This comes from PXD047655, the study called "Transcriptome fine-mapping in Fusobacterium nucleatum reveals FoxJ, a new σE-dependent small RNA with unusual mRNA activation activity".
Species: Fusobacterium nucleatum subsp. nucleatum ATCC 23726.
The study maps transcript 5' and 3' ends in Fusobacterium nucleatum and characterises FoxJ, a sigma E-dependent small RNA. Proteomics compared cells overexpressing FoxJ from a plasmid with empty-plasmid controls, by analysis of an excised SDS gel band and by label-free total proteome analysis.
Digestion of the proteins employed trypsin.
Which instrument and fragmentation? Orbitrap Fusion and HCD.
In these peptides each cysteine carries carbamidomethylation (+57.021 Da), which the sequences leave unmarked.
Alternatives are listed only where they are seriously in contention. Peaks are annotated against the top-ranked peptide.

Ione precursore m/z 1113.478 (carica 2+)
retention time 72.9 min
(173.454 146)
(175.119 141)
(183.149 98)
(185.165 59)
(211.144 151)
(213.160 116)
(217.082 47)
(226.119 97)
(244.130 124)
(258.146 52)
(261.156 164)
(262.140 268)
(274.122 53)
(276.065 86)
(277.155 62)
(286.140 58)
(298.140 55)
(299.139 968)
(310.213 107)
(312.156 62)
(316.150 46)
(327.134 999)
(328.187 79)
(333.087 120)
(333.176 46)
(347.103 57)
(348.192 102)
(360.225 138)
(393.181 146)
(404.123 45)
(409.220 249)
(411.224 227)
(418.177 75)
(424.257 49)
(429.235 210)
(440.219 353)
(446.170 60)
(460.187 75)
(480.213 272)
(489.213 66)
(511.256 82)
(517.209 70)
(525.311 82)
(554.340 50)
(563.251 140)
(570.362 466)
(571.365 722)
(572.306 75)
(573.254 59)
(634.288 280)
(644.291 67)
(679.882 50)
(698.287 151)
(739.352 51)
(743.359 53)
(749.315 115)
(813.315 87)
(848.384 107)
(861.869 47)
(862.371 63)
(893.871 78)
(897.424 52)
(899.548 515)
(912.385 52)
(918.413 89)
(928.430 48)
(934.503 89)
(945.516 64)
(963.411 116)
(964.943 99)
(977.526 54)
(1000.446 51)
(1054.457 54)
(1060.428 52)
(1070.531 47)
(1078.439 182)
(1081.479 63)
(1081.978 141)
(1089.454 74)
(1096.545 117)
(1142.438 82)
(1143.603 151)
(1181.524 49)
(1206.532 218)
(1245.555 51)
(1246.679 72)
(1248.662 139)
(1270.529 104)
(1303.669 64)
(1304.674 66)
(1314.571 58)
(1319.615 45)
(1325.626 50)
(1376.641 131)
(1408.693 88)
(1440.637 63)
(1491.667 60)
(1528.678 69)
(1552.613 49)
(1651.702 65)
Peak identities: 262.14 is y2 +DK, 393.18 is y3 +M, 480.21 is y4 +S, 698.29 is y6 +AM[Oxidation], 813.32 is y7 +D, 912.39 is y8 +V, 1142.44 is y10 +DD, 1270.53 is y11 +K, 1440.64 is y13 +GI, 893.87 is y16^2+ +ACD, 327.13 is b2 +YY, 440.22 is b3 +L, 511.26 is b4 +A, 1314.57 is b11, 1528.68 is b13 +VD, 244.13 is y2-H2O, 563.25 is y5-CH4SO, 634.29 is y6-CH4SO, 749.32 is y7-CH4SO, 848.38 is y8-CH4SO, 963.41 is y9-CH4SO, 1078.44 is y10-CH4SO, 1206.53 is y11-CH4SO, 1319.62 is y12-CH4SO, 1376.64 is y13-CH4SO, 1491.67 is y14-CH4SO, 1651.70 is y15-CH4SO, 861.87 is y16-CH4SO^2+, 1181.52 is b10-H2O, 299.14 is a2, 1081.48 is p-CH4SO^2+, 286.14 is int DGI, 333.09 is int CDG, 347.10 is int ACD, 348.19 is int YLA, 404.12 is int ACDG, 446.17 is int CDGI, 460.19 is int LACD, 862.37 is y16-CH4SO^2+ iso1, 1081.98 is p-CH4SO^2+ iso1
Peptide call: YYLACDGIKDDVDAM[Oxidation]SMDK (very strong)
PTMs: oxidation on M15 | Chemical formula: C93H144N22O35S3 | Calculated monoisotopic mass: 2224.9327 Da | Share of listed intensity explained: 49% | Cleavages seen: 12 of 18 | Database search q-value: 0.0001 | Protein match: glutamate formimidoyltransferase (ftcD, D5RBK0) | Taxon: Fusobacterium nucleatum | Neutral mass: 2224.941 Da | Order not fixed by the main ion series: C5-D6, G7-I8, A14-M15, D18-K19